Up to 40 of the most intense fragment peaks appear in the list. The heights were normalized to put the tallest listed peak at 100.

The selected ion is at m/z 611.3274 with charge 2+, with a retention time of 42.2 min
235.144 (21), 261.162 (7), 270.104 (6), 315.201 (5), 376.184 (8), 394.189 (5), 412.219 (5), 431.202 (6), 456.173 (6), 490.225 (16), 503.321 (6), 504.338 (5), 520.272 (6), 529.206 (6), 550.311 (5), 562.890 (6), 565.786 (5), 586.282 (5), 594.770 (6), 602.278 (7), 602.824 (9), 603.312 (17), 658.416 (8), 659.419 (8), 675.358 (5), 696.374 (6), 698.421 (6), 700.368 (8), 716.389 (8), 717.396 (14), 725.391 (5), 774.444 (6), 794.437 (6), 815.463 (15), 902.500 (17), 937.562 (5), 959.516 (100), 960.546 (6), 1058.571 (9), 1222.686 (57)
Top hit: YVGSVILNDNK
Match confidence: 0.99
Molecular formula: C54H88N14O18
Calculated monoisotopic mass: 1220.6401 Da
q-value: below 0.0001
Stretches of unproven order: D9-K11
Interpreted peaks:
235.144 21 a2
261.162 7 ?
270.104 6 ?
315.201 5 ?
376.184 8 y3
394.189 5 ?
412.219 5 ?
431.202 6 ?
456.173 6 ?
490.225 16 y4
503.321 6 ?
504.338 5 ?
520.272 6 ?
529.206 6 ?
550.311 5 ?
562.890 6 ?
565.786 5 ?
586.282 5 y5-NH3
594.770 6 ?
602.278 7 ?
602.824 9 parent-NH3^2+
603.312 17 y5
658.416 8 ?
659.419 8 ?
675.358 5 ?
696.374 6 ?
698.421 6 ?
700.368 8 ?
716.389 8 y6
717.396 14 ?
725.391 5 ?
774.444 6 ?
794.437 6 ?
815.463 15 y7
902.500 17 y8
937.562 5 ?
959.516 100 y9
960.546 6 ?
1058.571 9 y10
1222.686 57 ?

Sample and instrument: Taxonomy: Flavobacterium johnsoniae. Recorded for this sample: medium: CYE medium. Protein digestion was performed with trypsin. The peptides were measured on timsTOF Pro.